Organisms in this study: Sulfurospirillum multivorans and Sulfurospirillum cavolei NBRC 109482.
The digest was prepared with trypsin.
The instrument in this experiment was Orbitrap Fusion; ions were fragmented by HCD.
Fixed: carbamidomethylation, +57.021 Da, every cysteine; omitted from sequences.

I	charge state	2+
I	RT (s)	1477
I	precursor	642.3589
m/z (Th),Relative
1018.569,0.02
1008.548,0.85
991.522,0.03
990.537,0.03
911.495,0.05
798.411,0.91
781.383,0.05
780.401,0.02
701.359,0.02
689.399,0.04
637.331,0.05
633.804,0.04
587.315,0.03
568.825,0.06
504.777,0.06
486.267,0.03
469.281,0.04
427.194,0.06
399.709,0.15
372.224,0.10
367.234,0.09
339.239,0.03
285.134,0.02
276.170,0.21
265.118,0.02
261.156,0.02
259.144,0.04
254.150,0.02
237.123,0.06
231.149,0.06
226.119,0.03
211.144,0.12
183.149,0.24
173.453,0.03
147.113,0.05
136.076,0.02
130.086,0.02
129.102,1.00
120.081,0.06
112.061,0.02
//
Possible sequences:
- FKPIPNTNPQK: near certain
Formula: C59H94N16O16 | Precursor mass error: -0.1 ppm | Backbone bonds with an ion: 9 of 10 | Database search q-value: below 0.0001 | Protein match: Methyl-accepting chemotaxis protein (SMUL_0097, A0AA86DY75) | Protein positions: 428-438 | Residues the ladder does not order: P9-Q10
Annotated peaks: immonium F (120.081) | y1-H2O (129.102) | y1-NH3 (130.086) | y1 (147.113) | PI-CO internal (183.149) | PI internal (211.144) | PQ internal (226.119) | b2-NH3 (259.144) | b2 (276.170) | KPI internal (339.239) | y3 (372.224) | y7++ (399.709) | PNTN internal (427.194) | b4-NH3 (469.281) | y4 (486.267) | y9++ (504.777) | y10++ (568.825) | y5 (587.315) | PIPNTN internal (637.331) | y6 (701.359) | y7-H2O (780.401) | y7-NH3 (781.383) | y7 (798.411) | y8 (911.495) | y9-H2O (990.537) | y9 (1008.548)